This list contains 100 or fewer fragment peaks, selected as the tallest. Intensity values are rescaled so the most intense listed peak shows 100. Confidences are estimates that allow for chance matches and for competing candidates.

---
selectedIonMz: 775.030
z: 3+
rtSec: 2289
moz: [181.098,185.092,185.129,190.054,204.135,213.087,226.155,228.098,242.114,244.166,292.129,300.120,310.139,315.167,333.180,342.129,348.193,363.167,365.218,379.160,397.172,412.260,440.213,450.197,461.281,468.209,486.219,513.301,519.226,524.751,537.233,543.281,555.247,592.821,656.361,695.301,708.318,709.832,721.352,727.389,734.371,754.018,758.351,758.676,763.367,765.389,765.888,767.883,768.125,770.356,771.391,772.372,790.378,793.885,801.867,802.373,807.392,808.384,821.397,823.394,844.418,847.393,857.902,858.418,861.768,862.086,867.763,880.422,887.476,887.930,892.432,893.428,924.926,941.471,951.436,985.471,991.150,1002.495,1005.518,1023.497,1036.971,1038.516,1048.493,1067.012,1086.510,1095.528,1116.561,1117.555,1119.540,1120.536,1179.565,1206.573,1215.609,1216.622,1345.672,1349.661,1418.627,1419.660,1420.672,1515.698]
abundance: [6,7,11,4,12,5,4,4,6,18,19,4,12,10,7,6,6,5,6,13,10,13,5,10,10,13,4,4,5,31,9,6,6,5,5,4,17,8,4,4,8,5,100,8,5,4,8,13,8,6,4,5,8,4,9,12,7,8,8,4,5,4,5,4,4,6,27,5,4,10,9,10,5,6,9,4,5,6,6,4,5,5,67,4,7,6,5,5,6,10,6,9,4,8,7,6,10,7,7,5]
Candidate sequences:
1. IAYQSSASPPDSAPGSVAN(-17.03)GHGGGR, 65%
2. none of these, 35%
Neutral mass: 2322.068 Da
Peak assignments: y17(2+) (758.351), y12 (1048.493), y12(2+) (524.751), y8 (708.318), internal PPDSA (468.209), internal YQS (379.160), y18(2+) iso1 (802.373), internal PPD (310.139), b2 (185.129), internal AYQS (450.197), internal SPPD (397.172), internal GSVA (315.167), y14 (1206.573), y11 (951.436), y18(2+) (801.867), b8 (808.384), b8-H2O (790.378), y16(2+) (709.832), y9 (807.392), b10 (1002.495), b3 (348.193), y13 (1119.540), internal PGS (242.114), y17 (1515.698), internal AYQ (363.167), internal PDS (300.120), b7 (721.352), b10-NH3 (985.471)

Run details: organism=Mus musculus. Proteins were cut into peptides with trypsin. MS/MS on Q Exactive HF-X, fragmentation by HCD.